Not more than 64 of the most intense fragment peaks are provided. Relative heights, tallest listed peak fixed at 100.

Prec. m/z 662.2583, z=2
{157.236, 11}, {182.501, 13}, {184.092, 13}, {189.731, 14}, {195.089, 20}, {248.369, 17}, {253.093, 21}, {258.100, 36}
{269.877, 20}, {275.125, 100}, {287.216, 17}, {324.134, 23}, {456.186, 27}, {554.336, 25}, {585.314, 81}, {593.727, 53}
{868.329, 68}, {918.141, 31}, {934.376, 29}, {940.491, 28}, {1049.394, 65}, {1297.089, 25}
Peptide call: HHDSNNYHGEN
How sure: high
Molecular formula: C53H70N20O21
Theoretical neutral mass: 1322.5024 Da
Intensity explained: 55%
Backbone bonds with an ion: 4 of 10
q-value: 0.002
Observed mass: 1322.502 Da
Cleavage: one end was not made by the enzyme
Order not shown by the fragments: S4-Y7, H8-N11
Peak identities:
456.186 y4
934.376 y8
1049.394 y9 +D
593.727 y10²⁺ +H
275.125 b2 +HH
868.329 b7
195.089 internal-HG
253.093 internal-HD
324.134 internal-HGE

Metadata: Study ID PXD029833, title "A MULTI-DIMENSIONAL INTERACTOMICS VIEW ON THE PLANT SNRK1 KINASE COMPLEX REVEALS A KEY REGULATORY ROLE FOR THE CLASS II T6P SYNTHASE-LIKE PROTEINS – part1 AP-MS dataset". This one is from Arabidopsis thaliana. Digest: trypsin.